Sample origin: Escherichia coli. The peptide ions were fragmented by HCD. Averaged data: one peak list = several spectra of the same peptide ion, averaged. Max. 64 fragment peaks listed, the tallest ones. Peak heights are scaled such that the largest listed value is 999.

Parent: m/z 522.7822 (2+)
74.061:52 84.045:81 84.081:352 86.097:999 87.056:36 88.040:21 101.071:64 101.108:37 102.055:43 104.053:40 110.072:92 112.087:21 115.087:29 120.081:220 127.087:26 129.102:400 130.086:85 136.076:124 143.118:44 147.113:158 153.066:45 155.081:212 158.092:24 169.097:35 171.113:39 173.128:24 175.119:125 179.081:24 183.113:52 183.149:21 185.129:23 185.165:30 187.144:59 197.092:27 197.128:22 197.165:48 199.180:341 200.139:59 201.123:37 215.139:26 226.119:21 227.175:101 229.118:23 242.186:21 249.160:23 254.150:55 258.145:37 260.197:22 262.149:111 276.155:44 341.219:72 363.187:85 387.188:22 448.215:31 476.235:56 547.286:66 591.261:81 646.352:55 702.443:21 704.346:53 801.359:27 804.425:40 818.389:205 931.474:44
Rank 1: LLNIDAEEK
Assignment confidence: firm
Formula: C45H77N11O17
Calculated monoisotopic mass: 1043.5499 Da
Intensity explained: 61%
From protein: L-lysine 2,3-aminomutase (epmB, P39280)
Taxon: Escherichia coli
Peak labels: 86.097 (immonium L/I) | 129.102 (y1-H2O+) | 84.081 (immonium K-NH3) | 199.180 (a2+) | 818.389 (y7+) | 147.113 (y1+) | 227.175 (b2+) | 130.086 (y1-NH3+) | 84.045 (immonium E-H2O) | 591.261 (y5+) | 341.219 (b3+) | 476.235 (y4+) | 704.346 (y6+) | 931.474 (y8+) | 276.155 (y2+) | 102.055 (immonium E) | 101.108 (immonium K) | 258.145 (y2-H2O+) | 201.123 (internal ID-CO) | 87.056 (immonium N) | 801.359 (y7-NH3+) | 229.118 (internal ID) | 387.188 (y3-H2O+) | 88.040 (immonium D)